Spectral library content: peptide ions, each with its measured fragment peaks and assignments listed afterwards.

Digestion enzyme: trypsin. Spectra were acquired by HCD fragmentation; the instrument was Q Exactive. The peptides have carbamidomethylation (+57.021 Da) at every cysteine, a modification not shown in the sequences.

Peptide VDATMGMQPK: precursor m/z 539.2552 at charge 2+
101.071 11 imm. Q
102.055 8
104.053 17 imm. M
110.071 15
120.080 9
127.086 20
129.102 37 y1-18
130.086 18 y1-17
133.043 15
136.075 19
143.117 21
145.097 12 int. AT-28
147.112 29 y1
155.081 16 int. AT-18
157.096 8
159.076 9 int. DA-28
169.097 39
171.112 38
173.092 9 int. AT
175.118 10
180.063 15
187.071 14 int. DA
187.107 46 a2
189.068 8 int. MG
197.089 17 b2-18
199.180 85
201.122 14
215.084 8
215.102 100 b2
226.154 14 y2-18
227.175 14
229.118 10
232.111 20 int. MQ-28
244.165 77 y2
258.144 9 a3
259.091 8
260.105 16 int. MQ
268.127 19 b3-18
270.107 21 int. DAT-18
276.156 11
286.141 16 b3
288.117 10 int. DAT
290.116 10 int. TMG
317.125 10 int. GMQ
339.174 10
340.146 10
354.212 11 y3-18
355.196 20 y3-17
359.200 10
369.176 10 b4-18
387.181 11
448.165 8 int. MGMQ
521.272 10
560.284 39 y5
591.257 20
676.336 18
677.342 36
690.324 13
691.324 43 y6
720.401 11
792.372 19 y7
850.356 28
863.408 24 y8
978.435 14 y9
Est. probability: 99%

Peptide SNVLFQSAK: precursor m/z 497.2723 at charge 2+
101.071 6 imm. Q
110.071 55
115.050 11
120.081 20 imm. F
129.102 17 y1-18
130.086 19 y1-17
136.076 26
138.065 6
147.112 33 y1
157.060 17
159.075 6 int. SA
167.044 5
174.086 5 a2
178.085 5
178.133 7
185.055 16 b2-17
185.164 7
186.088 5
196.408 4
202.081 100 b2
216.099 5 int. QS
218.149 6 y2
223.107 7
223.154 41
224.779 5
251.150 15
256.129 23
257.125 9
260.196 12
276.133 10 int. FQ
284.123 6 b3-17
301.149 17 b3
305.181 25 y3
345.153 5 int. FQS-18
357.249 7
363.165 6 int. FQS
369.211 5
370.207 9
373.280 5
415.228 6 y4-18
416.214 7 y4-17
433.239 9 y4
483.290 6
507.264 17
580.306 34 y5
609.095 5
620.345 10
643.367 6
688.763 5
693.386 15 y6
733.425 5
734.425 6
742.452 8
791.138 5
792.458 9 y7
Est. probability: 99%

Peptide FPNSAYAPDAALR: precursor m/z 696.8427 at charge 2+
102.054 10
110.071 57
115.087 9
116.070 12
120.080 100 imm. F
129.101 37
130.085 15
136.075 38 imm. Y
143.117 9
147.112 30
155.081 15
158.091 12 y1-17
167.079 10
171.111 13
173.091 50
173.127 10
175.118 48 y1
176.105 21
183.148 13
185.090 12
185.164 16
186.088 9
187.106 10
197.127 11
199.106 11
199.179 12
201.121 29
202.081 15 int. NS
211.142 9
212.101 50 int. PN
213.158 9
217.133 20 a2
221.127 26
229.116 9
231.111 43
245.127 19 b2
246.153 11
251.102 12
269.125 10
273.116 10 int. NSA
281.122 18 int. PNS-18
299.135 26 int. PNS
352.159 11
359.236 15 y3
370.168 10 int. PNSA
373.194 10
430.275 58 y4
521.775 17
563.292 12
600.376 12
614.803 9 y12-17^2+
623.306 10 y12^2+
623.810 11 y12^2+ isotope
642.350 62 y6
713.387 52 y7
729.415 11
844.433 13
876.453 56 y8
945.479 12
947.489 34 y9
1034.510 27 y10
1042.540 23
1148.568 26 y11
1149.558 12
Est. probability: 90%

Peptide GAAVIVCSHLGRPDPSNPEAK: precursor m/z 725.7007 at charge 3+
101.071 14 a2
110.071 12 imm. H
129.065 32 b2
129.102 32 y1-18
130.086 11 y1-17
136.075 8
143.117 23 int. AV-28
147.112 18 y1
155.081 41
155.116 5
171.076 5
171.112 10 int. AV
183.112 5
185.163 21 int. VI-28
199.180 12
200.102 100 b3
200.138 6 y2-18
201.122 8 y2-17
210.086 8
213.159 11 int. VI
218.149 31 y2
227.101 7 int. PE
228.097 15
242.148 9 int. AAV
246.106 6
254.148 7
268.164 7
271.175 44 a4
284.195 6 int. AVI
298.136 7 int. PEA
299.135 8 int. PSN
299.169 45 b4
313.185 11
327.167 16
340.146 39
345.176 8
412.180 6 int. NPEA
412.253 10 b5
444.243 22 y4
458.255 7
525.224 6 int. PSNPE
589.284 7
659.666 6
742.369 41 y7
752.869 8 y14^2+
753.366 9 y14^2+ isotope
810.386 5
830.393 5
832.890 27 y15^2+
867.419 6
876.434 7
877.431 12 b9-18
878.445 15
882.429 29 y16^2+
923.405 11
938.963 21 y17^2+
988.996 5
990.520 7 b10-18
991.523 8 b10-18 isotope
992.508 9
993.506 9
1022.473 15
1135.552 9
1167.553 6
Est. probability: 99%

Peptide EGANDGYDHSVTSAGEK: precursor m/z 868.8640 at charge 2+
106.809 9
110.071 24 imm. H
127.086 12
129.102 39 y1-18
130.086 50 y1-17
136.076 20 imm. Y
141.065 16
147.112 49 y1
159.076 15 a2
161.158 10
169.061 12 b2-18
171.076 15
174.936 9
185.090 9
187.071 34 b2
194.886 9
225.097 16 int. HS
230.077 14 int. ND
240.134 14
258.109 17 b3
258.144 18 y2-18
276.156 14 y2
289.730 10
301.111 10 int. AND
309.118 16
333.174 53 y3
374.966 10
391.377 11
404.212 36 y4
425.200 12
452.135 14
469.167 22 b5-18
491.244 38 y5
496.239 12
592.294 44 y6
625.785 43 y12^2+
691.360 17 y7
740.321 21 y14^2+
778.390 47 y8
850.861 16
851.351 25
859.864 100 prec-18^2+
915.456 42 y9
959.344 11 b9
1028.361 11 b10-18
1030.466 35 y10
1250.553 21 y12
Est. probability: 90%